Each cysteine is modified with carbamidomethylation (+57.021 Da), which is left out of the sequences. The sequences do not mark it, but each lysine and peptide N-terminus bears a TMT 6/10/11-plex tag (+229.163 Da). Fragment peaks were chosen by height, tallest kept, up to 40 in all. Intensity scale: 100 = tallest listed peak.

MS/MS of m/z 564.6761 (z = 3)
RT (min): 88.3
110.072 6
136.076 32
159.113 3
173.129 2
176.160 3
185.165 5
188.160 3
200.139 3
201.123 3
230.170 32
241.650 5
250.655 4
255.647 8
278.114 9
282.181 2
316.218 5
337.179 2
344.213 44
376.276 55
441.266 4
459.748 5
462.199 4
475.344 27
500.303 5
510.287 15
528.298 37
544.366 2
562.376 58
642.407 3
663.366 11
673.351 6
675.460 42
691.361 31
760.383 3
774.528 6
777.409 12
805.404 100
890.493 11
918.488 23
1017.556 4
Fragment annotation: 376.28 -> y1 +K, 475.34 -> y2 +V, 562.38 -> y3 +S, 675.46 -> y4 +I, 774.53 -> y5 +V, 344.21 -> b1 +N, 441.27 -> b2 +P, 528.30 -> b3 +S, 691.36 -> b4 +Y, 805.40 -> b5 +N, 918.49 -> b6 +L, 1017.56 -> b7 +V, 544.37 -> y3-H2O, 510.29 -> b3-H2O, 673.35 -> b4-H2O, 316.22 -> a1, 500.30 -> a3, 663.37 -> a4, 777.41 -> a5, 890.49 -> a6, 173.13 -> internal-IS-CO, 201.12 -> internal-IS, 278.11 -> internal-YN, 462.20 -> internal-PSYN, 136.08 -> imm. Y, 230.17 -> intact tag
Peptide matches: {"NPSYNLVISVK": "confident, 99%"}
PTMs: only the fixed ones | Molecular formula: C72[13C]8H132N16[15N]2O21 | Theoretical neutral mass: 1691.0024 Da | Cleavages seen: 10 of 10 | From protein: Cadherin-17 (CDH17, Q12864) | Position in protein: 204-214 | Measured neutral mass: 1691.006 Da | Residues whose order the peaks leave open: none

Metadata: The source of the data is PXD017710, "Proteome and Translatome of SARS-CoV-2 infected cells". Species: Homo sapiens. Experimental condition: run type: fraction series; material: cells; fraction: 7. The proteins underwent trypsin digestion. Fragmentation: HCD; instrument: Q Exactive HF.